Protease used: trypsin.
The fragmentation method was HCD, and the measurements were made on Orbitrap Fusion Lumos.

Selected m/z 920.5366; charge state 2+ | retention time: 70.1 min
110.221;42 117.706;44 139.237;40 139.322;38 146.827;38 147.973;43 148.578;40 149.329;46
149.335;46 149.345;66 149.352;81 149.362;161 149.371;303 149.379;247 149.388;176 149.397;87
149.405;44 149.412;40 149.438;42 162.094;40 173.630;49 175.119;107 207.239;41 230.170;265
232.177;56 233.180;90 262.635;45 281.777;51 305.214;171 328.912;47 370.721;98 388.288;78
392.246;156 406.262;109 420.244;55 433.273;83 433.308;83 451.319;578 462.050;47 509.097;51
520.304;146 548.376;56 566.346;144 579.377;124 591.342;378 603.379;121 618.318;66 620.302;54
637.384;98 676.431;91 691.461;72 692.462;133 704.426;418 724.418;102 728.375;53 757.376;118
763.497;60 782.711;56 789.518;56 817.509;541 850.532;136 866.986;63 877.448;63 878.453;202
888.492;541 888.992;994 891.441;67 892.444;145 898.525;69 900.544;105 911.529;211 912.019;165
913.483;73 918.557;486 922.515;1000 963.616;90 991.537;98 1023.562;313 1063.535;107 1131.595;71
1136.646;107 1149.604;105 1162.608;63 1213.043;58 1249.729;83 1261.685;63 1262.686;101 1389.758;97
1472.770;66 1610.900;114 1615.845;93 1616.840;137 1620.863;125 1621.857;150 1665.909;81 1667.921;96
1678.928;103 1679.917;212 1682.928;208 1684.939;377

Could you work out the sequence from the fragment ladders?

The precursor ion (m/z 920.5366, charge 2+) has a neutral mass of 1839.059 Da.

Start at 19.018 (water plus a proton) and follow the y series from the C-terminus:
y1 451.319: +432.301 = K(+304.21)
y2 566.346: +115.027 = D
y3 637.384: +71.038 = A
y4 724.418: +87.034 = S
y6 922.515: +198.097 = a gap that may be P + T (this step gives no order)
y7 1023.562: +101.047 = T
y8 1136.646: +113.084 = L/I
y9 1249.729: +113.083 = L/I
MH+ - last y ion: 590.34 = a gap of unknown composition

b series, read from the N-terminus, starting from a proton (1.007):
b1 392.246: +391.239 = S with the terminal +304.21
b2 520.304: +128.058 = Q
b3 591.342: +71.038 = A
b4 704.426: +113.084 = L/I
b5 817.509: +113.083 = L/I
b6 918.557: +101.048 = T
b(n) 1389.758: +471.201 = a gap of unknown composition
Last b ion to MH+ minus water: 432.30 = K(+304.21)

Together the steps give (+304.21)-SQALLT[198.097 Da]SADK(+304.21), with each open stretch written as its mass. Mass does not tell L from I, so L stands for either.

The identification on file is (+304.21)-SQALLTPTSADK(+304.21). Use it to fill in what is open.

- PT: calculated 198.100, observed 198.097
Calculated mass 1839.060 Da; observed 1839.059 Da.

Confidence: 0.99
Assigned peaks: 305.214 -> whole tag, 392.246 -> b1, 433.308 -> y1-H2O, 451.319 -> y1, 520.304 -> b2, 566.346 -> y2, 591.342 -> b3, 637.384 -> y3, 676.431 -> a4, 704.426 -> b4, 724.418 -> y4, 789.518 -> a5, 817.509 -> b5, 900.544 -> b6-H2O, 911.529 -> parent-H2O^2, 912.019 -> parent-NH3^2, 918.557 -> b6, 922.515 -> y6, 1023.562 -> y7, 1136.646 -> y8, 1249.729 -> y9, 1389.758 -> b11